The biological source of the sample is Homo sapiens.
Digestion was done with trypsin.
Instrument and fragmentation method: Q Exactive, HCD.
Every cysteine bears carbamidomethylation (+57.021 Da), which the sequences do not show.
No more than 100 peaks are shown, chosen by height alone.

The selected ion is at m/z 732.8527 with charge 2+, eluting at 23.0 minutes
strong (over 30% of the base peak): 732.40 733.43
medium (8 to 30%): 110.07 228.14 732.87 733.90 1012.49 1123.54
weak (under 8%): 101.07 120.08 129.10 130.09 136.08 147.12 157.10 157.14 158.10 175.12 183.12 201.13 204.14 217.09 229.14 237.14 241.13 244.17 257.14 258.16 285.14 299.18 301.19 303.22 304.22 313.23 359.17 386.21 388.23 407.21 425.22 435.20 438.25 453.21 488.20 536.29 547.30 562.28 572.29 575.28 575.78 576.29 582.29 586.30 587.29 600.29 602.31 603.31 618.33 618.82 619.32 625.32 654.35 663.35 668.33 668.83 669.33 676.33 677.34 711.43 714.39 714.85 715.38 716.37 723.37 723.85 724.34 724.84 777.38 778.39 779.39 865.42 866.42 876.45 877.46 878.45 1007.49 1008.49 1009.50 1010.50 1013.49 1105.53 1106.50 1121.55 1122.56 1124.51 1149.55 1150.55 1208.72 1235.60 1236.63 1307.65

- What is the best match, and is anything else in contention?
  * ESVHFSDQFSGPK (99%)

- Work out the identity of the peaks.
  101.07 immonium Q; 110.07 immonium H; 120.08 immonium F; 129.10 y1-H2O; 130.09 y1-NH3; 147.12 y1; 217.09 b2; 244.17 y2; 301.19 y3; 388.23 y4; 435.20 b4-H2O; 453.21 b4; 572.29 a5; 575.28 y10++; 575.78 y10++ M+1; 582.29 b5-H2O; 600.29 b5; 663.35 y6; 668.33 y12++; 668.83 y12++ M+1; 669.33 y12++ M+2; 723.85 parent-H2O++; 724.34 parent-NH3++; 724.84 parent-NH3++ M+1; 778.39 y7; 779.39 y7 M+1; 865.42 y8; 866.42 y8 M+1; 1012.49 y9; 1013.49 y9 M+1; 1149.55 y10; 1150.55 y10 M+1